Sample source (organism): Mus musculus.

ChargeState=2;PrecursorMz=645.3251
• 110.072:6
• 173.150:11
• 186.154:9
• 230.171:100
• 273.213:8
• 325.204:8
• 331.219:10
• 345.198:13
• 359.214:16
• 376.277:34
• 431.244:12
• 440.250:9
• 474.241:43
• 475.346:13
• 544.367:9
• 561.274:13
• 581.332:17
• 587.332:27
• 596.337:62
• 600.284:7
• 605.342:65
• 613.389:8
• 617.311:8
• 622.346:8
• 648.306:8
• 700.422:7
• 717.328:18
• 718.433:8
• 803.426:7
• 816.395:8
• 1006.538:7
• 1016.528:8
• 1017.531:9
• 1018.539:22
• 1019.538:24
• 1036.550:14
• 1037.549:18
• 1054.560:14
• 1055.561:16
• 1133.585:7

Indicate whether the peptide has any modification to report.
Yes. Modification list: a TMT 6/10/11-plex tag on the N-terminus, phosphorylation on S5 and a TMT 6/10/11-plex tag on K7.

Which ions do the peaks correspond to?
{"y1 +K[TMT6plex]": 376.277, "y2 +V": 475.346, "b1 +[TMT6plex]-E": 359.214, "b2 +D": 474.241, "b3 +S": 561.274, "b4 +S": 648.306, "y3-H3PO4": 544.367, "y5-H3PO4": 718.433, "b5-H3PO4": 717.328, "a1": 331.219, "prec-H3PO4++": 596.337, "whole tag": 230.171}

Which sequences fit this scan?
#1 [TMT6plex]-EDSSS[Phospho]VK[TMT6plex] (prob. 0.98)

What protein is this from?
Synergin gamma (Synrg, Q5SV85), residues 797 to 803.

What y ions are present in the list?
y1 and y2.